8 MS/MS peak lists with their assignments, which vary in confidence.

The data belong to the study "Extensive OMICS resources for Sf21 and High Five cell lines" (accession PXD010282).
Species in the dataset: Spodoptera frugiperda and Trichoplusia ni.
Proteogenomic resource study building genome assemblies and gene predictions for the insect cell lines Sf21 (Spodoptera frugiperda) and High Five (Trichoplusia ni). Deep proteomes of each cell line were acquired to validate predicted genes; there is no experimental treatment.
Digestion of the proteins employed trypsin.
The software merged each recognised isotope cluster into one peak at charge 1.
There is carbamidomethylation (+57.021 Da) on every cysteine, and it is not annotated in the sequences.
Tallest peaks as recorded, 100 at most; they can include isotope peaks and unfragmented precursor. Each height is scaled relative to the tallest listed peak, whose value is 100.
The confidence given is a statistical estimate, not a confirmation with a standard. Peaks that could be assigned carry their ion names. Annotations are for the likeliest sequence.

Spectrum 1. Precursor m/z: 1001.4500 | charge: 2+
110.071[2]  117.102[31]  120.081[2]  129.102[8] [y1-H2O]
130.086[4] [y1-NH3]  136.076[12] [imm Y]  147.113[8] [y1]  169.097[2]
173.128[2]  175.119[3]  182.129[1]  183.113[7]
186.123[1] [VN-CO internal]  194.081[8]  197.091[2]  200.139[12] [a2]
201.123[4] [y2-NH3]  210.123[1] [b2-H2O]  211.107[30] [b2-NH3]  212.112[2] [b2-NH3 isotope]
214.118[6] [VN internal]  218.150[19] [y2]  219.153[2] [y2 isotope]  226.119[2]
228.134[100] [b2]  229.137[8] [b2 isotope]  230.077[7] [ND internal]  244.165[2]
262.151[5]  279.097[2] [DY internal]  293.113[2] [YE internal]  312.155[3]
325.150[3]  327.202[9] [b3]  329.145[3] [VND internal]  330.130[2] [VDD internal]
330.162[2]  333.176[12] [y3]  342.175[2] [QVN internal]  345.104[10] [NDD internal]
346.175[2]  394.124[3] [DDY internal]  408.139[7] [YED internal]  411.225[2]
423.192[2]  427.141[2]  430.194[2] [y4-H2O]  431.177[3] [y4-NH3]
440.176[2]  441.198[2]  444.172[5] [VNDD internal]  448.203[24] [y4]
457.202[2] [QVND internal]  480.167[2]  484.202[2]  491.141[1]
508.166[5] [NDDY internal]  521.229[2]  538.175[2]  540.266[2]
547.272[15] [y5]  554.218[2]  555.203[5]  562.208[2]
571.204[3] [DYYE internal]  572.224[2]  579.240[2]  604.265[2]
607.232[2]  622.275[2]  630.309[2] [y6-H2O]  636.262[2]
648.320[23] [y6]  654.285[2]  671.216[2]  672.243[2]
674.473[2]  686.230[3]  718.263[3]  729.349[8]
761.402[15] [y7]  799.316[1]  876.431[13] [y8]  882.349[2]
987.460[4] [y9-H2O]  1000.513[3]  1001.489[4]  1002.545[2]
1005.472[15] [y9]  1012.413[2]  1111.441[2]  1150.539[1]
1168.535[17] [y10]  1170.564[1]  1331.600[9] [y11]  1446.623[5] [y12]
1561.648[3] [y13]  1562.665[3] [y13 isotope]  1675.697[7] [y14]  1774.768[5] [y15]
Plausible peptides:
1. VQVNDDYYEDLTVDDAK (prob. 0.99)
Molecular formula: C86H128N20O35
Theoretical neutral mass: 2000.8851 Da
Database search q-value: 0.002
Termini: one end was not made by the enzyme
Residues the ladder does not order: V1-Q2

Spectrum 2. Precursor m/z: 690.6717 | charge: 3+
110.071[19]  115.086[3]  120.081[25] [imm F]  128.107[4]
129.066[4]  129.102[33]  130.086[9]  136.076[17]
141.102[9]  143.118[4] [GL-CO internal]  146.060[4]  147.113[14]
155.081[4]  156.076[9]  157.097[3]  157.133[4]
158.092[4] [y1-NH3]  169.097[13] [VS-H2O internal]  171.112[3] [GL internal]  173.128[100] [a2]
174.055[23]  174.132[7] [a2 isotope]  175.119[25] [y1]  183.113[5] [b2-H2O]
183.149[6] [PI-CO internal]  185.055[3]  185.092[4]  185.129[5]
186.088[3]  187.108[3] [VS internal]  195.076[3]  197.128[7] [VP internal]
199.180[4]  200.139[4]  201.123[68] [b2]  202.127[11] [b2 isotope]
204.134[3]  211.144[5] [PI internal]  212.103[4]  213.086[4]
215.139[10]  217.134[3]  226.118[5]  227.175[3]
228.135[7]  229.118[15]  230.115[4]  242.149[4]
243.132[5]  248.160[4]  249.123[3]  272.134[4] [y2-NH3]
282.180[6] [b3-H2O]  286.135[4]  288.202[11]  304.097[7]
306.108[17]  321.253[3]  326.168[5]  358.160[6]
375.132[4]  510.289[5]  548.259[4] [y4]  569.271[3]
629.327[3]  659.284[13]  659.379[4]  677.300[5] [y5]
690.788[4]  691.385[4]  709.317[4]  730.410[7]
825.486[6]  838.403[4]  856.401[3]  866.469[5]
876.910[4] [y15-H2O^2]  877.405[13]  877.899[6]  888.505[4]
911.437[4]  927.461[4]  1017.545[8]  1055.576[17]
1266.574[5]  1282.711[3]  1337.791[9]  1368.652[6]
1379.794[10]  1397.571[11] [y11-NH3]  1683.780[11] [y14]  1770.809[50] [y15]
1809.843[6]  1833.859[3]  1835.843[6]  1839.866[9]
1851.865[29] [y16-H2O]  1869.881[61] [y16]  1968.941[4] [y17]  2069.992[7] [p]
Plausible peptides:
1. TVVSGLVNFVPIEEMQNR, carrying a calcium ion in place of two protons (+37.947 Da) at an undetermined site (prob. 0.35)
2. something else (prob. 0.65)

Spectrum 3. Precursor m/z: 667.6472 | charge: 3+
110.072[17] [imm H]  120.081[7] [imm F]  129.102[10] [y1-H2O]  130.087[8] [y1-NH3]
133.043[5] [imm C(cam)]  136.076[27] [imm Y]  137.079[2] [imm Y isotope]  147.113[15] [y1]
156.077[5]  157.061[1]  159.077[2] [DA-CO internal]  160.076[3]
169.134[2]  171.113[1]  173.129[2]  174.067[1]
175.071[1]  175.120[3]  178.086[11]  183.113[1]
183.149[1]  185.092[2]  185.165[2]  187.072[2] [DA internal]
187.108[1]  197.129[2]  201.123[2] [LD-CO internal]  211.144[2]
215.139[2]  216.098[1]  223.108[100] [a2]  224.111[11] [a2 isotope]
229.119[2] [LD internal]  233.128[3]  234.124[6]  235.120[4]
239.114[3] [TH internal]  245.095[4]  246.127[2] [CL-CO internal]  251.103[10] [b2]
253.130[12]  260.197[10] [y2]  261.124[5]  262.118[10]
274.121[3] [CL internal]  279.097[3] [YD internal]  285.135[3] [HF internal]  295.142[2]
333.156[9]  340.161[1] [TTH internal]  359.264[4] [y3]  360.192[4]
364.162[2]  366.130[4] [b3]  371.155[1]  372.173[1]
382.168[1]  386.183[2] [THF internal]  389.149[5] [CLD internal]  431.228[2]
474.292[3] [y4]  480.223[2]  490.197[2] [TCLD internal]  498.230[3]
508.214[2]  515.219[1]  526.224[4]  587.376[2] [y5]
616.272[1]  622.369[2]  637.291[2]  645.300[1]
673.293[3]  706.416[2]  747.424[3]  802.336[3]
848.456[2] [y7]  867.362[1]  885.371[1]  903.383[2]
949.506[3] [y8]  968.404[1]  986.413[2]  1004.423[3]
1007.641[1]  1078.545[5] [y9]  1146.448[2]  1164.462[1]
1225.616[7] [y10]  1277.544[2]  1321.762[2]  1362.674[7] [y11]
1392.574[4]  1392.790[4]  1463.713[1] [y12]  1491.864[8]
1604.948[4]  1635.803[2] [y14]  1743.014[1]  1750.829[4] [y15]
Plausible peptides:
1. SYDATTHFETTCLDVIK (prob. 0.99)
Molecular formula: C87H133N21O31S
Theoretical neutral mass: 1999.9197 Da
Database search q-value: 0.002
Termini: one end was not made by the enzyme
Residues the ladder does not order: S1-Y2, A4-T5, T11-C12

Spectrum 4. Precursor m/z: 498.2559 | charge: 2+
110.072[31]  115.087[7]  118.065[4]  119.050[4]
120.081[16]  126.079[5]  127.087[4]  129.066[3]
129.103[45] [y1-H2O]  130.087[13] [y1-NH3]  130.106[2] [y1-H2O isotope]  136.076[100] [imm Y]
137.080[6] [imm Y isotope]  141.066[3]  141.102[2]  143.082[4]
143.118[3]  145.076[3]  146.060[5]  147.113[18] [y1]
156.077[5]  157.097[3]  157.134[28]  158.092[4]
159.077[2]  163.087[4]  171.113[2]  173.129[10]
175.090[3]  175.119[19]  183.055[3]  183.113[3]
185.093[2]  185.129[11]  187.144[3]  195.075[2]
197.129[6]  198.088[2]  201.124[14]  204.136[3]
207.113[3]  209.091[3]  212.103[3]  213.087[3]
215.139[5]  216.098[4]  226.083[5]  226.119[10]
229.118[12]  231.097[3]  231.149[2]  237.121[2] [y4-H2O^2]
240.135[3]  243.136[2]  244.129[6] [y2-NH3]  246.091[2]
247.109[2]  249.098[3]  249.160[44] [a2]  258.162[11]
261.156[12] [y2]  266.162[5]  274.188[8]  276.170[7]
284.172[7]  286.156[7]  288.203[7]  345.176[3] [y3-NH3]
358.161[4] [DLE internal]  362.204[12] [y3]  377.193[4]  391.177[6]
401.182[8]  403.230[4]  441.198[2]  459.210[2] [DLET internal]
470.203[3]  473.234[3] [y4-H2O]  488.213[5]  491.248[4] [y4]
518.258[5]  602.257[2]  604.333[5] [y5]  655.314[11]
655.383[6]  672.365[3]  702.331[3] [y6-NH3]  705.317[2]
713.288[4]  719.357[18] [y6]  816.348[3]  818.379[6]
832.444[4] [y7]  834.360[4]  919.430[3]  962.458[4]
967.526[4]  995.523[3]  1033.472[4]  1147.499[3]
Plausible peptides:
1. YIDLETNK (prob. 0.99)
Molecular formula: C44H70N10O16
Theoretical neutral mass: 994.4971 Da
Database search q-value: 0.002
Termini: one end was not made by the enzyme
Residues the ladder does not order: none

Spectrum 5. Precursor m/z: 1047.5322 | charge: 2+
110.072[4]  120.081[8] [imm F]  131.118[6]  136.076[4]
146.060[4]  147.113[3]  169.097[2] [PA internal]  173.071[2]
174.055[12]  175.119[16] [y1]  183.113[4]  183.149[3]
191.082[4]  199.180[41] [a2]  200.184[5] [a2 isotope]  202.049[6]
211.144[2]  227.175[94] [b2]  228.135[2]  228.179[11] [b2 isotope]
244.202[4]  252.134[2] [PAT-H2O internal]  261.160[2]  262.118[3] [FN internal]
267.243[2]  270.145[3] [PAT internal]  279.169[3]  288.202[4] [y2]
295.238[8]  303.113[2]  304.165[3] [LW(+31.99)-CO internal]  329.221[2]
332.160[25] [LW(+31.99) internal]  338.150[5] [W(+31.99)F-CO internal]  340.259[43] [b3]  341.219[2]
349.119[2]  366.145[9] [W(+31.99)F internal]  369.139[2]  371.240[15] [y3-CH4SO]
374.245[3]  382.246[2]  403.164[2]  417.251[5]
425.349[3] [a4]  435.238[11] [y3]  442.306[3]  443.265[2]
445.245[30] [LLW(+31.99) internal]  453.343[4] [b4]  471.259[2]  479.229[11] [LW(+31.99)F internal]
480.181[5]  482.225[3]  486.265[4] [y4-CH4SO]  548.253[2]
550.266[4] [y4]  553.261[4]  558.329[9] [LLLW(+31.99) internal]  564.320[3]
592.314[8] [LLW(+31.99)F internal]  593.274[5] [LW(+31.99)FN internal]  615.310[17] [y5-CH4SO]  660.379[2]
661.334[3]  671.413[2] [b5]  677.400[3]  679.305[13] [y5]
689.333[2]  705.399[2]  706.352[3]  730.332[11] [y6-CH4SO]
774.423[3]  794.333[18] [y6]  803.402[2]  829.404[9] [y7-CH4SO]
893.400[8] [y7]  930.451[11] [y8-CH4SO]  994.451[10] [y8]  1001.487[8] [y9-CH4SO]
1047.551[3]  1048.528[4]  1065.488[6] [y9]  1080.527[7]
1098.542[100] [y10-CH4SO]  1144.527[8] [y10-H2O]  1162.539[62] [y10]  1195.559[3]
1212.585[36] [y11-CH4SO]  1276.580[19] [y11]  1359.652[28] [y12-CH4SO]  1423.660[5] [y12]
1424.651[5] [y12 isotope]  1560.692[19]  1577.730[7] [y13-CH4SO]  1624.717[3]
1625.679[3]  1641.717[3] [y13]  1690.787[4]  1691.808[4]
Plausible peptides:
1. LLLLW(+31.99)FNPATVDEDM(+15.99)LR (prob. 0.60)
2. LILLW(+31.99)FNPATVDEDM(+15.99)LR (prob. 0.30)

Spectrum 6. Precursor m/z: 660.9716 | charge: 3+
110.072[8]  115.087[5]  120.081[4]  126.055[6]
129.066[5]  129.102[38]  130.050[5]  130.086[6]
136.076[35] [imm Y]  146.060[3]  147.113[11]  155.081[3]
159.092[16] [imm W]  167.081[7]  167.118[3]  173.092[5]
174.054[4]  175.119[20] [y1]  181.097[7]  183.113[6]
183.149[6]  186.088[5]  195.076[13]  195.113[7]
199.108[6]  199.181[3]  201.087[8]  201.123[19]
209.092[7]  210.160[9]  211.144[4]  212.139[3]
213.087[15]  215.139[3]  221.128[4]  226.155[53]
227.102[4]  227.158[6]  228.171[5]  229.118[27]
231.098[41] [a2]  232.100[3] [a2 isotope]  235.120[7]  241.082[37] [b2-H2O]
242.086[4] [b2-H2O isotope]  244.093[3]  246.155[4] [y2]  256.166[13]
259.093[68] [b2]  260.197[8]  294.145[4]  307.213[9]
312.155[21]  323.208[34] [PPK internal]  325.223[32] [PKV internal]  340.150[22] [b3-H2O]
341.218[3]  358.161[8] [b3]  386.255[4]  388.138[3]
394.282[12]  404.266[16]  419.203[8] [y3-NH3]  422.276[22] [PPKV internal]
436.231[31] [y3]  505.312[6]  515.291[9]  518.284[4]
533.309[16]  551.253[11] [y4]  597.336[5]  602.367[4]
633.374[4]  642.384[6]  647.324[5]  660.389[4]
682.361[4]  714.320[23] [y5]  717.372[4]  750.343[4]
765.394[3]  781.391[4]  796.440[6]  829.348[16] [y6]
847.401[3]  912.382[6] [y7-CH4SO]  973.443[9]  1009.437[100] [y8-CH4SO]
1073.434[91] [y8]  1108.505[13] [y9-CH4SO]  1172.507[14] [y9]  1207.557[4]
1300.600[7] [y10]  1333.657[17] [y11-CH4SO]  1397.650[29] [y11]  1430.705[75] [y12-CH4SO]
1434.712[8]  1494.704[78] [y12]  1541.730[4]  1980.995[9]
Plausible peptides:
1. EEVEPPKVPM(+15.99)DYDW(+3.99)AR (prob. 0.90)
Molecular formula: C87H129N21O30S
Theoretical neutral mass: 1979.8935 Da
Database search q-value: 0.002
Residues the ladder does not order: P9-M10

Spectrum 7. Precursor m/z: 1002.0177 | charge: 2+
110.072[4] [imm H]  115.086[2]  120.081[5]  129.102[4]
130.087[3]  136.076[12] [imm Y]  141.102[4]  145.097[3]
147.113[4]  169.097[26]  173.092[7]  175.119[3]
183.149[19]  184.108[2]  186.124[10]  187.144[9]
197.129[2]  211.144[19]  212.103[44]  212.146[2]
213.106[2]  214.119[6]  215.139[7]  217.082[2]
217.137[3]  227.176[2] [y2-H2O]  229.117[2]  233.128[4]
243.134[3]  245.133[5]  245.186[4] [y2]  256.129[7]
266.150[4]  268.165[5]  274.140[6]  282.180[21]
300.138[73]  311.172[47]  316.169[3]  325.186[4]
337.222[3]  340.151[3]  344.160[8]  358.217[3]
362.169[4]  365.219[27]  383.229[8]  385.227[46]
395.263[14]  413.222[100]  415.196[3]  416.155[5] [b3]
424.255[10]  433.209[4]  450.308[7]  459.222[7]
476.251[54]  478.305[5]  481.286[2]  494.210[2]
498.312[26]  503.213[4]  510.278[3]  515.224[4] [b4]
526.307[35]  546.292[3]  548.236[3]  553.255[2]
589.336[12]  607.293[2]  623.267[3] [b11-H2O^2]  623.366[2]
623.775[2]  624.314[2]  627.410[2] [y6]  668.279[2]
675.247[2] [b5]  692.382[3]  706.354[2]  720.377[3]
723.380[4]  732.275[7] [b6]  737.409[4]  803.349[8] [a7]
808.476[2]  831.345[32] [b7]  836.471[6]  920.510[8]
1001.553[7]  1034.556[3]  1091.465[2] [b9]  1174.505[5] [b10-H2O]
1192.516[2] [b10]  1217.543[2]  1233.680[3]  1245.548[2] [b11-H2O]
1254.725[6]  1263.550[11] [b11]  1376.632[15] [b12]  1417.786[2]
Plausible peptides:
1. YDHVCGVPYTALPIATIL (prob. 0.90)
Molecular formula: C93H143N21O26S
Theoretical neutral mass: 2002.0234 Da
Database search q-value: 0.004
Termini: one end was not made by the enzyme
Residues the ladder does not order: Y1-H3, P8-Y9, P13-T16

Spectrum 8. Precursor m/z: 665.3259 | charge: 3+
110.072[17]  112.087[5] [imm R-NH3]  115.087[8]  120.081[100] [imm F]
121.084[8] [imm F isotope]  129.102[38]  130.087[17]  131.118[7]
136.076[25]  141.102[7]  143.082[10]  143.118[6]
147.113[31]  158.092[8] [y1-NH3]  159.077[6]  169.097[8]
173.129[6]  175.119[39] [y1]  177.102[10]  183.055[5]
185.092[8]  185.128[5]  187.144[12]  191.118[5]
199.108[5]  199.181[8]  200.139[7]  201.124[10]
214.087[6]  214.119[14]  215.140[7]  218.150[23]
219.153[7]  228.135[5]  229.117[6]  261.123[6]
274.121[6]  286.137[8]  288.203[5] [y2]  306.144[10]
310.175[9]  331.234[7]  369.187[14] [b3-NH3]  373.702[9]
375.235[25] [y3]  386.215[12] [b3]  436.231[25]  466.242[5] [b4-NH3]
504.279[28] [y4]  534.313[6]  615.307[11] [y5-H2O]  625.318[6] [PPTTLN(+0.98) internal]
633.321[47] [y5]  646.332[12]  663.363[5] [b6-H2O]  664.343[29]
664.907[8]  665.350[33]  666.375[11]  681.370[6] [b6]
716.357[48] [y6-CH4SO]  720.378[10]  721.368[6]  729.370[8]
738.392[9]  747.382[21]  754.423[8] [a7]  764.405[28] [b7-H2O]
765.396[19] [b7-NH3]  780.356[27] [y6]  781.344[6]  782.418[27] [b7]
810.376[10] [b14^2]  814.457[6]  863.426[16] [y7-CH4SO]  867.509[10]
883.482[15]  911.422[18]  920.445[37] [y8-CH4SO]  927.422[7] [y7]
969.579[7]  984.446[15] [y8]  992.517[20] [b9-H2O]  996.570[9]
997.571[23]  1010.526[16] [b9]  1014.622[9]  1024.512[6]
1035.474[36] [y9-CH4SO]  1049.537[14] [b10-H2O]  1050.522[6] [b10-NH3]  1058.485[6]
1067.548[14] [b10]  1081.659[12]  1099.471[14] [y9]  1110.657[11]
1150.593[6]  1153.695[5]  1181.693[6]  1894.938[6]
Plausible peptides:
1. QTRPPTTLN(+0.98)GFM(+15.99)EESLR (prob. 0.99)
Molecular formula: C84H136N24O30S
Theoretical neutral mass: 1992.9575 Da
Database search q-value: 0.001
Residues the ladder does not order: Q1-R3, P4-T6